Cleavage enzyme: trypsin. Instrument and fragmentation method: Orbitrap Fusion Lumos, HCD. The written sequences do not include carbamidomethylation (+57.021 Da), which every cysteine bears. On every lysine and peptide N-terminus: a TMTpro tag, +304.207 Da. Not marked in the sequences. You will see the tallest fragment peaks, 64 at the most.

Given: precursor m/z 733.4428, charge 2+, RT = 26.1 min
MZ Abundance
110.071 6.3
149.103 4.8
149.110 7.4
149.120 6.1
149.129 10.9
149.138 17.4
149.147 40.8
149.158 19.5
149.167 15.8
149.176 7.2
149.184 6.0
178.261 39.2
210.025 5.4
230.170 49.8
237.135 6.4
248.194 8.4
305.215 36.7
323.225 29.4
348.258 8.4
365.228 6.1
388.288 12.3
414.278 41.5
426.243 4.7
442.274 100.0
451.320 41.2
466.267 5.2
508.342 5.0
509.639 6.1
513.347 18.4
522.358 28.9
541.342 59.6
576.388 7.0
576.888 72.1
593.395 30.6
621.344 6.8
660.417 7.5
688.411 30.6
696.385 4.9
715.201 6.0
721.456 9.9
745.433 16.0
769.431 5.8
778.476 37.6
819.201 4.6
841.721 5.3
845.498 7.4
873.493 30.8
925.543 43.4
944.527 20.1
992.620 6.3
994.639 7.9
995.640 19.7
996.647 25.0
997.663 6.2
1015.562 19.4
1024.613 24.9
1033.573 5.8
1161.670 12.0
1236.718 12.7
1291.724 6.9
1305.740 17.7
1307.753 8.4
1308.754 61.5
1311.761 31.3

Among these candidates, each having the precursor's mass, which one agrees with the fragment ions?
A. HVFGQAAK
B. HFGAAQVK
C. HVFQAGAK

Select A (HVFGQAAK).

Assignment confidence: near certain, 99%
Matched peaks: 451.320 y1, 522.358 y2, 593.395 y3, 721.456 y4, 778.476 y5, 925.543 y6, 1024.613 y7, 442.274 b1, 541.342 b2, 688.411 b3, 745.433 b4, 873.493 b5, 944.527 b6, 1015.562 b7, 414.278 a1, 513.347 a2, 660.417 a3, 845.498 a5, 110.071 immonium H, 305.215 tag ion